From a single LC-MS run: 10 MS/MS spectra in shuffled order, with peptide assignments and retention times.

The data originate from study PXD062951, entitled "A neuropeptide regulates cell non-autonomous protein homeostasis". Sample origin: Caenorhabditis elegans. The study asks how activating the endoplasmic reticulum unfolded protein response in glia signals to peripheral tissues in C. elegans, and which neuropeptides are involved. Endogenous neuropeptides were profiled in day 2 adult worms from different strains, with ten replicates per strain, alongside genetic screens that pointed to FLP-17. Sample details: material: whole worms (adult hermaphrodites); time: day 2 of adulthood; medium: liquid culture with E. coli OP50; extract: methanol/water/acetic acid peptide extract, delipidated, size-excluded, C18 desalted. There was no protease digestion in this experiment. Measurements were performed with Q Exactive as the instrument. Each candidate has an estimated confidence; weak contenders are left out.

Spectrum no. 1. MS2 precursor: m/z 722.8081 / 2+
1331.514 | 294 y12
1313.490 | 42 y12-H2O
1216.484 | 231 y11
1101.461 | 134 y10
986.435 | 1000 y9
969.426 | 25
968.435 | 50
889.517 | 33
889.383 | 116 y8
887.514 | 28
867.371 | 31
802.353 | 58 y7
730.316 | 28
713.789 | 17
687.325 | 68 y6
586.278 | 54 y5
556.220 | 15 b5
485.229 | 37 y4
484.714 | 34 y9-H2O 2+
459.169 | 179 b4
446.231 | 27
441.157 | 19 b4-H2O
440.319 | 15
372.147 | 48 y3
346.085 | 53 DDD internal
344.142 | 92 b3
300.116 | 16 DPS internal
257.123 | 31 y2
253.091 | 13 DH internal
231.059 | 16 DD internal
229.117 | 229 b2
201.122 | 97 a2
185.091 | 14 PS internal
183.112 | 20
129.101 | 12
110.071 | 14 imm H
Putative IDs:
* IDDDPSDTTIDHT, 0.99
Elution time: 37.8 minutes

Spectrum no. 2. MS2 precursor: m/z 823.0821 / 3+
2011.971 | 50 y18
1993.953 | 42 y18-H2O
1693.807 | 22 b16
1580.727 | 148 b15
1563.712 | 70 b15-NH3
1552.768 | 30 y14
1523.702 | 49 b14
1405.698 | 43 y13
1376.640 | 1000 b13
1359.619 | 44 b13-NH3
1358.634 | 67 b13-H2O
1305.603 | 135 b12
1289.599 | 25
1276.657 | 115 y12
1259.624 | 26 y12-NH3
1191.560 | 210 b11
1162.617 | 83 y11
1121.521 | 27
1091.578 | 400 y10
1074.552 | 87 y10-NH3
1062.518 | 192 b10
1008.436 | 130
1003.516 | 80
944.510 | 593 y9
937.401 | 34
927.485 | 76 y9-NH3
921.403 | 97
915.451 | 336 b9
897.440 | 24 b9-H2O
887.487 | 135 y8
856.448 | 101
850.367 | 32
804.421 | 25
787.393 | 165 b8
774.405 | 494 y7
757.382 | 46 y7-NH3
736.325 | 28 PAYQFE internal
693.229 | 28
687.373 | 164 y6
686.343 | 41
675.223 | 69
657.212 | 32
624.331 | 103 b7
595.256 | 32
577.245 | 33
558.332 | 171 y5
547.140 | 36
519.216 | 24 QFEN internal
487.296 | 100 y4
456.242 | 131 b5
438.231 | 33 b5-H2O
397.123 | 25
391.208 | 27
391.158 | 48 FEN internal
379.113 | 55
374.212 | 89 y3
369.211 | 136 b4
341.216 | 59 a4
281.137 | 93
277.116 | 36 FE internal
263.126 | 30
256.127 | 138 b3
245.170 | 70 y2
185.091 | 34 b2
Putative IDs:
* SPAISPAYQFENAFGLSEALERA-(-0.98), 0.99
Elution time: 86.5 minutes

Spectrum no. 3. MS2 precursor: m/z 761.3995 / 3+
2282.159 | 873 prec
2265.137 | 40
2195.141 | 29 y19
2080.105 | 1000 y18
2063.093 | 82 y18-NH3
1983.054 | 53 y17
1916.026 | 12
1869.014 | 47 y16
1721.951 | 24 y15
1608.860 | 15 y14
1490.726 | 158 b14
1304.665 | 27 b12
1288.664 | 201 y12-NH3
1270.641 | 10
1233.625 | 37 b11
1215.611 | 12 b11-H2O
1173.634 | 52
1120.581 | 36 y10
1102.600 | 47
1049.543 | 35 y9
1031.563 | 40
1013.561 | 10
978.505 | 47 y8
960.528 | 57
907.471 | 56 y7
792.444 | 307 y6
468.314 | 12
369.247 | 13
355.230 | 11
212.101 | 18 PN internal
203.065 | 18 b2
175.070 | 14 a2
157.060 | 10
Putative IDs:
* SDPNFLRFGKAAADPNFLRF-(-0.98), 0.99
Elution time: 81.6 minutes

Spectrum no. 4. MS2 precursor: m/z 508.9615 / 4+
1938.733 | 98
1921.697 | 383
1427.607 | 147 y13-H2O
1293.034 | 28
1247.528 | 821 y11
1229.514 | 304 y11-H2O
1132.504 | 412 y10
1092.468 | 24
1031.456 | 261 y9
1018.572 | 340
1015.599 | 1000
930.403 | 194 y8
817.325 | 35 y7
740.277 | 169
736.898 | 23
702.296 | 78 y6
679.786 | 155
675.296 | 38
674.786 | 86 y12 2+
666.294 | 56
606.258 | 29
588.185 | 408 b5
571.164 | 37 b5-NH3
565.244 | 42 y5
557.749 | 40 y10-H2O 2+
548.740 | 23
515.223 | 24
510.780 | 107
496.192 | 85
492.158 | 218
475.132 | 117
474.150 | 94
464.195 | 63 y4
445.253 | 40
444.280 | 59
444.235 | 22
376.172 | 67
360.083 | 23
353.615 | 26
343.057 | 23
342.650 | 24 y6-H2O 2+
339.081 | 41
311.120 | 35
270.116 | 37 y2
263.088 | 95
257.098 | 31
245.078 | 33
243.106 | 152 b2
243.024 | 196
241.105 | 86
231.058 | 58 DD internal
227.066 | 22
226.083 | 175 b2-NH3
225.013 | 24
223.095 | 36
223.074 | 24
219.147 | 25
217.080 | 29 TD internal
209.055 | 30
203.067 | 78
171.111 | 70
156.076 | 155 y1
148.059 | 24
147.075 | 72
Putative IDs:
* NQDDDPTDTTIDHTGHNH, 0.99
Elution time: 27.4 minutes

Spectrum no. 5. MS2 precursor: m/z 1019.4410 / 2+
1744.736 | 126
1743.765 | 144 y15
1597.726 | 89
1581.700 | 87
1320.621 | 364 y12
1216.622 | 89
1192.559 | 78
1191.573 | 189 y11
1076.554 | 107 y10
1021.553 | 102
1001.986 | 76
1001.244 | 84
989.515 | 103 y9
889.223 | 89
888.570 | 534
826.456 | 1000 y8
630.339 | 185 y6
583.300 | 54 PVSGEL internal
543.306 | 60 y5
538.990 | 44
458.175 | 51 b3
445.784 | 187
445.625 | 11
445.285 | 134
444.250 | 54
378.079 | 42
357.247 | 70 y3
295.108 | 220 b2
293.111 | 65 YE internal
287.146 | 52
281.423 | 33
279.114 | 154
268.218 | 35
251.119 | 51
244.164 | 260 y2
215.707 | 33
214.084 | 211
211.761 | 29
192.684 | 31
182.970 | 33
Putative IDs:
* FM(+15.99)YEMEDSYPVSGELPK, 0.98
Elution time: 76.7 minutes

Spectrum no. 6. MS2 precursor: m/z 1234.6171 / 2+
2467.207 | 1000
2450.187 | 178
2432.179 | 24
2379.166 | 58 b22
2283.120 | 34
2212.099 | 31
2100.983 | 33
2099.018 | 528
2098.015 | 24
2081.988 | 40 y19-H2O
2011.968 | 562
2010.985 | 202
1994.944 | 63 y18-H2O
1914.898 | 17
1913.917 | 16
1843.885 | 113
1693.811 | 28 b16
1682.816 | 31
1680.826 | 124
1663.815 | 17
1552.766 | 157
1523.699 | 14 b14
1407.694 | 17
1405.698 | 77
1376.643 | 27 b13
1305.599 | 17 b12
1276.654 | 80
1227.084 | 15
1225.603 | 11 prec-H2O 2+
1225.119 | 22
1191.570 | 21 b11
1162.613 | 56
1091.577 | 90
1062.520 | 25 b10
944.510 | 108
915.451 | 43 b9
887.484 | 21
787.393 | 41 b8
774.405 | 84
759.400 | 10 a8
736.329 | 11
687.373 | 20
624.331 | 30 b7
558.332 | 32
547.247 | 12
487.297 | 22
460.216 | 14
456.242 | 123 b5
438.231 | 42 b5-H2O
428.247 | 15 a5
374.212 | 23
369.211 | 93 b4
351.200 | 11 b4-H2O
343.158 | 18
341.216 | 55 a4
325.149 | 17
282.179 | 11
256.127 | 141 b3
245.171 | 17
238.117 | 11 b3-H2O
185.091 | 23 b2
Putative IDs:
* SPAISPAYQFENAFGLSEALERA, 0.85
Elution time: 86.5 minutes

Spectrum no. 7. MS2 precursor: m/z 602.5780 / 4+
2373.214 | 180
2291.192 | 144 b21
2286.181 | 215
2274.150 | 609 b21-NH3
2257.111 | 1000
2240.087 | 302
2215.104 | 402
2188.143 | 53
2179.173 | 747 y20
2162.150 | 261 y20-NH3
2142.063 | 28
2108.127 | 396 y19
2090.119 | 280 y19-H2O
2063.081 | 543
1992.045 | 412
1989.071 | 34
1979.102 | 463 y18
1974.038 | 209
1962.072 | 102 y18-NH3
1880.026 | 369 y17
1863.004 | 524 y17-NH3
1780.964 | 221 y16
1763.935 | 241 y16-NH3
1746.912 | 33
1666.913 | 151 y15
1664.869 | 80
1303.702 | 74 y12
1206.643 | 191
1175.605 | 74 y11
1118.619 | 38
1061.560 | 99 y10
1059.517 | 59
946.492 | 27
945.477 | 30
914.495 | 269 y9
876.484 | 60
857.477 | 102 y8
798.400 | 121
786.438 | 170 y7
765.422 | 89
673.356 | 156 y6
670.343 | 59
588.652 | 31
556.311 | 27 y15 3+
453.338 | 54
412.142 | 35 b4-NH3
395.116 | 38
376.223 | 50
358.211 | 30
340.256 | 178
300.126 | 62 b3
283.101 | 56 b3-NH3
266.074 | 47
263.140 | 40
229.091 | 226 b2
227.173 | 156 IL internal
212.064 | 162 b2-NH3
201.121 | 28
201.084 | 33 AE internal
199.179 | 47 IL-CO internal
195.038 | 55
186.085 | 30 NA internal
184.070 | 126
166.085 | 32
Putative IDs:
* NNAEVVNHILKNFGALDRLGDV-(-0.98), 0.99
Elution time: 83.9 minutes

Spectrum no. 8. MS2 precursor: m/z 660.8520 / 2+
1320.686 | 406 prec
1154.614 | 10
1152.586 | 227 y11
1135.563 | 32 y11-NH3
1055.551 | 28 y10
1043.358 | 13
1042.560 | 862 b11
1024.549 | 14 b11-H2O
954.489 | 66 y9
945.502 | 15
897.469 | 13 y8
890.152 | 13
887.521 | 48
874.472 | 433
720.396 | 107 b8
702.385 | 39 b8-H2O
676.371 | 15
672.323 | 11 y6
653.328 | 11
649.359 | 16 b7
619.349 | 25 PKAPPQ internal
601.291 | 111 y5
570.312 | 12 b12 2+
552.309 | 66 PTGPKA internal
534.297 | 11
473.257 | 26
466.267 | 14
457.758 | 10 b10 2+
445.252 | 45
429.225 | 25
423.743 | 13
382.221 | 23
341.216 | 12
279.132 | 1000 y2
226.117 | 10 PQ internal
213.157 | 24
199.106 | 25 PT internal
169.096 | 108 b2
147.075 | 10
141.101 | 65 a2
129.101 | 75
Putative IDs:
* PAPTGPKAPPQPY, 0.95
* PAPTGKPAPPQPY, 0.05
Elution time: 37.6 minutes

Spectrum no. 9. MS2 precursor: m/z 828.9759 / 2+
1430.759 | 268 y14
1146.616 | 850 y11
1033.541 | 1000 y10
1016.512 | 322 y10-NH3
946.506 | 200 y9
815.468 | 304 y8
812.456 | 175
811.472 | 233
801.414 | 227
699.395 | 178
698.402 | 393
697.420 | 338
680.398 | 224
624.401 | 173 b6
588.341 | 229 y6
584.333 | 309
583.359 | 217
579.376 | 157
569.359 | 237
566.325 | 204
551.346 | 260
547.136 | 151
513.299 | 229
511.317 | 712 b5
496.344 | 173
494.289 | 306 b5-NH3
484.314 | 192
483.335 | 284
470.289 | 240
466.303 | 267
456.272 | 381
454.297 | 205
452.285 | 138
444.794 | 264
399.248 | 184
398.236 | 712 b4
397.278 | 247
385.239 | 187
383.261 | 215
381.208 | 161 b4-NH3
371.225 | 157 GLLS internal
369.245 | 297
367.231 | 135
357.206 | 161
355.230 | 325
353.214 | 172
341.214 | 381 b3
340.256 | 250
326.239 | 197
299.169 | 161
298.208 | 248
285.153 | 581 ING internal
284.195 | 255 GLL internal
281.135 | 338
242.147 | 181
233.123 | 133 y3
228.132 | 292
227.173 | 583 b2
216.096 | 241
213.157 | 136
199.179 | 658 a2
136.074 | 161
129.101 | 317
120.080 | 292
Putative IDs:
* LINGLLSMNLNKLSGA-(-0.98), 0.99
Elution time: 83.5 minutes

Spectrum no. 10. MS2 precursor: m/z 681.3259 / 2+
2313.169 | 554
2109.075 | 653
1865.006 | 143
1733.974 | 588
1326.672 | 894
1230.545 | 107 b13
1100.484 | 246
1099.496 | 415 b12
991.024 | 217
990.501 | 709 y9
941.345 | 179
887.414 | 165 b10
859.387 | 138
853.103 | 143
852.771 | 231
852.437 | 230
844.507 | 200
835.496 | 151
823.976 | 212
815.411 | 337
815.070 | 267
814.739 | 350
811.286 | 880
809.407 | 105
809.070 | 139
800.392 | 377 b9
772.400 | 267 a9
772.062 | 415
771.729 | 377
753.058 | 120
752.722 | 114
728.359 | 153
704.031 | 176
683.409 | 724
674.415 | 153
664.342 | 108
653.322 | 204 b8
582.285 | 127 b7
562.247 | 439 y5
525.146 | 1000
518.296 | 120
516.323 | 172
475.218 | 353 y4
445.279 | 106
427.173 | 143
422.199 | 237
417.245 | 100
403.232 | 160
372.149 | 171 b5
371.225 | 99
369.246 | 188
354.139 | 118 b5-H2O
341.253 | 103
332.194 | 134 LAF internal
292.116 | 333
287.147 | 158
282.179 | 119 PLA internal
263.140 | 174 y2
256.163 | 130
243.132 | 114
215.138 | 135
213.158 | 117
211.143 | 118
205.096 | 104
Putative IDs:
* GGAGEPLAFSPDML, 0.99
Elution time: 85.4 minutes